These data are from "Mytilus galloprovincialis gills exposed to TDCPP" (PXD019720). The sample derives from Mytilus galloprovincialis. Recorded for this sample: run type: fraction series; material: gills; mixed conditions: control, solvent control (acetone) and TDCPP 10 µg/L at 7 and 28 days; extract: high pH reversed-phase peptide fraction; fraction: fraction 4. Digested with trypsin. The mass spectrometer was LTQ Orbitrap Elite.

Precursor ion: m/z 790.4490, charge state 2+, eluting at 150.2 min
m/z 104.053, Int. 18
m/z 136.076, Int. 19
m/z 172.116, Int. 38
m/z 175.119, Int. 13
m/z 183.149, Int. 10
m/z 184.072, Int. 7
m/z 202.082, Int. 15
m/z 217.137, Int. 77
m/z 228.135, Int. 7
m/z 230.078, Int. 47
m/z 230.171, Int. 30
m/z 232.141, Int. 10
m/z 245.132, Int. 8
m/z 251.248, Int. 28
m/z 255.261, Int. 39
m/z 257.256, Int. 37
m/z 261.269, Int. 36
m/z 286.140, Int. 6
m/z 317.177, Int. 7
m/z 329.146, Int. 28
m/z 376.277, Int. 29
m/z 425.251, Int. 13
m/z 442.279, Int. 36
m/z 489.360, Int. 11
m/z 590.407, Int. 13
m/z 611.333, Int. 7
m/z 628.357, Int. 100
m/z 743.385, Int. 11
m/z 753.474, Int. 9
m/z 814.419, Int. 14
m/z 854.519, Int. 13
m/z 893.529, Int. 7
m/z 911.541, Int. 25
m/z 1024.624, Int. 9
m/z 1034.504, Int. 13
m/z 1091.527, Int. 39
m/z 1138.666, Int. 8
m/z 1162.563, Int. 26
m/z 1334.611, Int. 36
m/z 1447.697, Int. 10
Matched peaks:
* 376.277 = y1
* 489.360 = y2
* 590.407 = y3
* 753.474 = y4
* 854.519 = y5
* 911.541 = y6
* 1024.624 = y7
* 1138.666 = y8
* 230.078 = b2
* 329.146 = b3
* 1091.527 = b10
* 893.529 = y6-H2O
* 202.082 = a2
* 136.076 = Y immonium
* 230.171 = tag ion
Assignment: NDVLNLGTYTLK[+229.1629] (0.99)
Mods: a TMT 6/10/11-plex tag on K12 | Error: +0.9 ppm | Matched intensity: 33% | Backbone bonds with an ion: 10 of 11 | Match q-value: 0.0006 | Species: Mytilus galloprovincialis | Neutral mass: 1578.883 Da | Residues the ladder does not order: N1-D2